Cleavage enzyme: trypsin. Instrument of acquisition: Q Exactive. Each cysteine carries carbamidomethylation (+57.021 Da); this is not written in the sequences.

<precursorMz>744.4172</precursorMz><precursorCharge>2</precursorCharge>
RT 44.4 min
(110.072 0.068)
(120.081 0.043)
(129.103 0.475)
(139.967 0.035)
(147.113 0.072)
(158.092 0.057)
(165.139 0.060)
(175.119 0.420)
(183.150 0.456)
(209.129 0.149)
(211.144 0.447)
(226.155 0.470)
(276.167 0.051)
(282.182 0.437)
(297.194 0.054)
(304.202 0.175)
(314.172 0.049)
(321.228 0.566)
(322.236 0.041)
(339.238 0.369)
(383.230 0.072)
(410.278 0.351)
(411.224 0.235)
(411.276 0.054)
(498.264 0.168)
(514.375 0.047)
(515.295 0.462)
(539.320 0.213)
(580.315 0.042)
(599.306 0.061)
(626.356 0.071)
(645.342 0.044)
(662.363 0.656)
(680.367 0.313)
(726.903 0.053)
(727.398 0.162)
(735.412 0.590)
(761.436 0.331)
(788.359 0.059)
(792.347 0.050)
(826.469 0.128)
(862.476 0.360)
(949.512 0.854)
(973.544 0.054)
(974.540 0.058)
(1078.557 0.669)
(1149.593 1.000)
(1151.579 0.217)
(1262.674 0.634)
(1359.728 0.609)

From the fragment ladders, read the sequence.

For precursor m/z 744.4172 and charge 2+: neutral mass 1486.820 Da.

y ions in order from the C-terminus, measured from water plus a proton (19.018):
y1 175.119: +156.101 = R
y2 276.167: +101.048 = T
y ion 515.295: +239.128 = an open gap
y ion 662.363: +147.068 = F
y ion 761.436: +99.073 = V
y ion 862.476: +101.040 = T
y ion 949.512: +87.036 = S
y ion 1078.557: +129.045 = E
y ion 1149.593: +71.036 = A
y ion 1262.674: +113.081 = L/I
y ion 1359.728: +97.054 = P
Final y -> MH+: 128.10 = K

Start at 1.007 (a proton) and follow the b series from the N-terminus:
b2 226.155: +225.148 = a gap, perhaps K + P
b3 339.238: +113.083 = L/I
b4 410.278: +71.040 = A
b5 539.320: +129.042 = E
b6 626.356: +87.036 = S
b7 727.398: +101.042 = T
b8 826.469: +99.071 = V
b9 973.544: +147.075 = F

What the steps support is KPLAESTVF[239.128 Da]TR; they leave the rest open. Each L may be isoleucine.

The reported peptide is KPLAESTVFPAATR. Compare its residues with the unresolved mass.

Gap 239.128 -> PAA (239.127)
Calculated mass 1486.814 Da; observed 1486.820 Da.

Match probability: 0.99
Explained peaks:
120.081,imm F
158.092,y1-NH3
175.119,y1
183.150,internal PL-CO
209.129,b2-NH3
211.144,internal PL
226.155,b2
276.167,y2
282.182,internal PLA
314.172,internal LAE
321.228,b3-H2O
339.238,b3
410.278,b4
411.224,internal PLAE
498.264,y5-NH3
515.295,y5
539.320,b5
599.306,internal PLAEST
626.356,b6
645.342,y6-NH3
662.363,y6
680.367,y13(2+)
727.398,b7
735.412,precursor-H2O(2+)
761.436,y7
826.469,b8
862.476,y8
949.512,y9
973.544,b9
974.540,b9 iso1
1078.557,y10
1149.593,y11
1262.674,y12
1359.728,y13